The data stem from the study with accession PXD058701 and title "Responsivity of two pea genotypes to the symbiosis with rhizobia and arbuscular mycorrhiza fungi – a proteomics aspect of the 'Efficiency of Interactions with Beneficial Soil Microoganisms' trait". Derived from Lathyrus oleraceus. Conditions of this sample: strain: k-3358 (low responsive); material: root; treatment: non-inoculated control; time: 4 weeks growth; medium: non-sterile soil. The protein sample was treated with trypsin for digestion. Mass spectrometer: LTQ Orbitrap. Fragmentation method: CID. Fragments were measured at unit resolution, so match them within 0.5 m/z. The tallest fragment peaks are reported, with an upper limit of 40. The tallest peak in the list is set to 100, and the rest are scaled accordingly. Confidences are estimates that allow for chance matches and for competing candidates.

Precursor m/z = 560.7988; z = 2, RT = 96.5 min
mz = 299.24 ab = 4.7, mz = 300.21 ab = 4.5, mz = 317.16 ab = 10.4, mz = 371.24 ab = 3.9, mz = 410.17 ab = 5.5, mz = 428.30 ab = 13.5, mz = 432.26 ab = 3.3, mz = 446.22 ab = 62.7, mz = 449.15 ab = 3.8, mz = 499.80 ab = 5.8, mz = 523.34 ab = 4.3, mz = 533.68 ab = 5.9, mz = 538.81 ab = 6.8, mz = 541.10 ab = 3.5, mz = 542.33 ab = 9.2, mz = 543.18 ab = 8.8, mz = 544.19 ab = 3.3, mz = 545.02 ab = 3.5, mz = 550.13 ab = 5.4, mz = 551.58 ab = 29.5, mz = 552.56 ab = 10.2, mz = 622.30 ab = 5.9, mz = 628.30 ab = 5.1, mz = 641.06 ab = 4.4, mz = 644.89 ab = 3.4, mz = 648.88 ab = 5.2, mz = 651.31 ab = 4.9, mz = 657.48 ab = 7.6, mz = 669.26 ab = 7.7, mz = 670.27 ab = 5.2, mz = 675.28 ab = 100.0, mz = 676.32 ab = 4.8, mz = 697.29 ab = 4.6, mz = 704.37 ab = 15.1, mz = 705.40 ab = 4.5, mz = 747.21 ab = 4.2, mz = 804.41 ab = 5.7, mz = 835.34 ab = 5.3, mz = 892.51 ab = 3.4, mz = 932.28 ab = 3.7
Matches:
1. LGDYLIEQGL, near certain, 99%
Mods: none; Molecular formula: C51H81N11O17; Precursor error: +1.7 ppm; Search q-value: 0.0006; Measured neutral mass: 1119.583 Da; Order not fixed by the main ion series: L1-Y4, Q8-L10
Identified fragments:
299.24 y3-18
317.16 y3
428.30 y4-18
446.22 y4
449.15 b4
542.33 y5-17
551.58 p-18^2
675.28 b6
676.32 b6 iso1
804.41 b7